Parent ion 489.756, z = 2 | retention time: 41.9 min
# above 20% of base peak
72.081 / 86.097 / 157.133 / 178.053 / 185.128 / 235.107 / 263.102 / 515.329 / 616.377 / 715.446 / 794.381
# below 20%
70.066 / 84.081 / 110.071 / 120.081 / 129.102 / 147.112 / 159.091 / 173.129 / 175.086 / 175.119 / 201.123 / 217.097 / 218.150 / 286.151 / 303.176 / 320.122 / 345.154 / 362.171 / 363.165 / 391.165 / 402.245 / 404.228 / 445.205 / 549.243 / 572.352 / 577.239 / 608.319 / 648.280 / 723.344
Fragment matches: y1 (147.112), y2 (218.150), y3 (404.228), y5 (608.319), y6 (723.344), y7 (794.381), b2 (185.128), y1-H2O (129.102), y2-NH3 (201.123), a2 (157.133), int(DGF) (320.122), Imm-K-NH3 (84.081), Imm-L/I (86.097), Imm-F (120.081), Imm-W (159.091)
Top hit: AIADGFWAK
Probability: 99%
Also possible: none close
Calculated monoisotopic mass: 977.4971 Da
Matched intensity: 44%
Cleavages seen: 6 of 8
Protein match: Acetyl-CoA acetyltransferase (RAM_41655, A0A9R0UDH0)
Further peaks fit a co-eluting peptide: DFVTLVQR/2 at m/z 489.27, with y1 (175.119), b2 (263.102), y2 (303.176), b3 (362.171), y3 (402.245), y4 (515.329), y5 (616.377), y6 (715.446)

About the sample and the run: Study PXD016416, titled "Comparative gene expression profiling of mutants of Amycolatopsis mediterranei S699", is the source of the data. Organism: Amycolatopsis mediterranei S699. Conditions of this sample: material: cells. The protein sample was treated with trypsin for digestion. Instrument = Q Exactive.